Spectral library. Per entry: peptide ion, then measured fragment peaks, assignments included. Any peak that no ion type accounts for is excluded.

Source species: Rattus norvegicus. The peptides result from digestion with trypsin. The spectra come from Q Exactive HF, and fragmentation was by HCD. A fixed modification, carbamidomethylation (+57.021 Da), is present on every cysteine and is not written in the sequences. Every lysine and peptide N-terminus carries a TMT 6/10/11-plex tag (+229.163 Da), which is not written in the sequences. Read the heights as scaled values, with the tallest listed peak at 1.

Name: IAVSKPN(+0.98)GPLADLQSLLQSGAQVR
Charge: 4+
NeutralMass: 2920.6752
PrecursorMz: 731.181
moz: [101.072, 175.119, 198.089, 201.123, 216.098, 230.170, 242.150, 274.187, 414.292, 479.329, 530.306, 585.370, 613.880, 617.335, 718.952, 728.371, 745.397, 754.469, 811.982, 858.480, 868.524, 932.551, 967.066, 971.566, 976.064, 1023.602, 1058.597, 1186.661]
int: [0.20, 0.23, 0.18, 0.17, 0.13, 0.21, 0.12, 0.10, 0.19, 0.53, 0.47, 0.52, 0.26, 0.76, 0.17, 0.17, 0.94, 0.24, 1.00, 0.75, 0.42, 0.16, 0.30, 0.14, 0.18, 0.12, 0.33, 0.11]
ann: ["Imm-Q", "y1", "int(QS-H2O)", "int(SL)", "int(QS)", "whole tag", "int(LQ)", "y2", "b2", "b5²⁺", "y5", "b7²⁺", "b8²⁺", "y6", "b10²⁺", "y7-NH3", "y7", "b11²⁺", "b12²⁺", "y8", "b13²⁺", "b14²⁺", "b15-H2O²⁺", "y9", "b15²⁺", "b16-H2O²⁺", "y10", "y11"]
Reliability: highly likely

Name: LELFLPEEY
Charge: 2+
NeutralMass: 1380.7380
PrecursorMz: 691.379
moz: [102.056, 120.081, 136.076, 182.081, 183.150, 199.108, 211.144, 227.103, 230.170, 241.082, 259.093, 293.113, 311.124, 315.260, 340.189, 343.254, 356.145, 422.159, 444.307, 472.297, 519.212, 537.220, 557.388, 585.384, 704.458, 732.450, 845.534, 1071.635]
int: [0.08, 0.20, 0.15, 0.23, 0.03, 0.26, 0.03, 0.60, 0.13, 0.02, 0.04, 0.33, 0.05, 0.03, 0.02, 0.07, 0.47, 0.04, 0.03, 0.17, 0.06, 0.22, 0.04, 0.34, 0.11, 1.00, 0.76, 0.10]
ann: ["Imm-E", "Imm-F", "Imm-Y", "y1", "int(LP-CO)", "int(PE-CO)", "int(LP)", "int(PE)", "whole tag", "int(EE-H2O)", "int(EE)", "y2-H2O", "y2", "a1", "int(LPE)", "b1", "int(PEE)", "y3-H2O", "a2", "b2", "y4-H2O", "y4", "a3", "b3", "a4", "b4", "b5", "b7"]
Reliability: almost certain

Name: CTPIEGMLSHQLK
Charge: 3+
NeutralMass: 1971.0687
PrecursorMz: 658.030
moz: [104.053, 110.072, 230.171, 376.276, 377.742, 397.209, 489.360, 571.834, 600.397, 617.420, 636.352, 652.357, 692.895, 741.422, 841.508, 954.595]
int: [0.09, 1.00, 0.81, 0.90, 0.10, 0.10, 0.44, 0.08, 0.09, 0.40, 0.16, 0.08, 0.12, 0.32, 0.22, 0.09]
ann: ["Imm-M", "Imm-H", "whole tag", "y1", "y4²⁺", "int(PIEG)", "y2", "y8²⁺", "y3-NH3", "y3", "y9²⁺", "parent-NH3³⁺", "y10²⁺", "y11²⁺", "y5", "y6"]
Reliability: almost certain